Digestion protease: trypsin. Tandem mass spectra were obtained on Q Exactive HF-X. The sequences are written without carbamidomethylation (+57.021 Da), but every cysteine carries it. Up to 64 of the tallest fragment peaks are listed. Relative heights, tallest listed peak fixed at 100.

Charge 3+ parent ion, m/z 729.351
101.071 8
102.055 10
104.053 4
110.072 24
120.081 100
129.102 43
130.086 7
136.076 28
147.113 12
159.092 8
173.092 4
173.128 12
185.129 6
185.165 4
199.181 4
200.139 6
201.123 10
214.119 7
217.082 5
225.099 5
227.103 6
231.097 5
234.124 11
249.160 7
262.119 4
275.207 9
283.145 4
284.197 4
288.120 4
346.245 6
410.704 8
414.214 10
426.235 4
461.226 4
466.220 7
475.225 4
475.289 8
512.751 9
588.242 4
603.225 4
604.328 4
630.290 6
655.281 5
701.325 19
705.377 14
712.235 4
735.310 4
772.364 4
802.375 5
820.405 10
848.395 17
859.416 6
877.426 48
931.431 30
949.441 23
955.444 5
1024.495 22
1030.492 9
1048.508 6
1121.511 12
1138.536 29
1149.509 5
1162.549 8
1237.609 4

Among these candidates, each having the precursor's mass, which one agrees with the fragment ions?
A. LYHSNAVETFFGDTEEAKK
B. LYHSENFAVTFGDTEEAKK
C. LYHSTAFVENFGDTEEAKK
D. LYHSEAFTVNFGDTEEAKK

D, LYHSEAFTVNFGDTEEAKK.

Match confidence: 99%
Labelled peaks:
147.11  y1
275.21  y2
346.25  y3
475.29  y4
604.33  y5
705.38  y6
820.41  y7
410.70  y7²⁺
877.43  y8
1024.50  y9
512.75  y9²⁺
1138.54  y10
1237.61  y11
955.44  y17²⁺
414.21  b3
630.29  b5
701.33  b6
848.40  b7
949.44  b8
475.23  b8²⁺
1048.51  b9
1162.55  b10
129.10  y1-H2O
130.09  y1-NH3
859.42  y8-H2O
1121.51  y10-NH3
931.43  b8-H2O
466.22  b8-H2O²⁺
1030.49  b9-H2O
249.16  a2
173.13  TV-CO internal
200.14  AK internal
201.12  TV internal
214.12  VN internal
217.08  SE internal
225.10  HS internal
231.10  TE internal
234.12  NF-CO internal
262.12  NF internal
288.12  SEA internal
102.06  E immonium
110.07  H immonium
120.08  F immonium
136.08  Y immonium